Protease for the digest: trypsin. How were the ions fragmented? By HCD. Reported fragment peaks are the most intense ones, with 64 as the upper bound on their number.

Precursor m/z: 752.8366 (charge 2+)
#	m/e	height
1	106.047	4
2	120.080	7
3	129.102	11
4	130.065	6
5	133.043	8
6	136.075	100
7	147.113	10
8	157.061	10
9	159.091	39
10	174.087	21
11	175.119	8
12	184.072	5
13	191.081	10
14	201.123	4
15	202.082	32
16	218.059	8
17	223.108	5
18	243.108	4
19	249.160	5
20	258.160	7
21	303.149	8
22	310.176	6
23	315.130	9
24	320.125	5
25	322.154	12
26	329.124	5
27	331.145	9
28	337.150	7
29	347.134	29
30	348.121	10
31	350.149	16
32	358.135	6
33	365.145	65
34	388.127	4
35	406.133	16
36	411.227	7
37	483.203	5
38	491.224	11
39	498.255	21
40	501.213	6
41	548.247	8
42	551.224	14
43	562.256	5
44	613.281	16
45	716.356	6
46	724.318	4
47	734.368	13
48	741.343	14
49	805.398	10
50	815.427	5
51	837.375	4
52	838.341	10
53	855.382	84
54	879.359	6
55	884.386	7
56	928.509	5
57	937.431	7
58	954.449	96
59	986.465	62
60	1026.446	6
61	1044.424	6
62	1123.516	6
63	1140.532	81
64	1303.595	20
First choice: NSYWVNQDSTYK
Est. probability: 99%
Matched intensity: 71%
Protein: Large ribosomal subunit protein eL15 (RPL15A, Q5A6R1)
Position in protein: 117-128
Species: Candida albicans
Precursor neutral mass: 1503.659 Da
Residues whose order the peaks leave open: N1-S2
Fragment ions: 129.102 -> y1-H2O, 136.075 -> imm. Y, 147.113 -> y1, 159.091 -> imm. W, 174.087 -> a2, 184.072 -> b2-H2O, 202.082 -> b2, 243.108 -> internal NQ, 310.176 -> y2, 322.154 -> internal YW-CO, 337.150 -> a3, 347.134 -> b3-H2O, 348.121 -> b3-NH3, 350.149 -> internal YW, 358.135 -> internal NQD, 365.145 -> b3, 411.227 -> y3, 498.255 -> y4, 551.224 -> b4, 562.256 -> y9-NH3++, 613.281 -> y5, 724.318 -> y6-NH3, 741.343 -> y6, 837.375 -> y7-H2O, 855.382 -> y7, 937.431 -> y8-NH3, 954.449 -> y8, 1140.532 -> y9, 1303.595 -> y10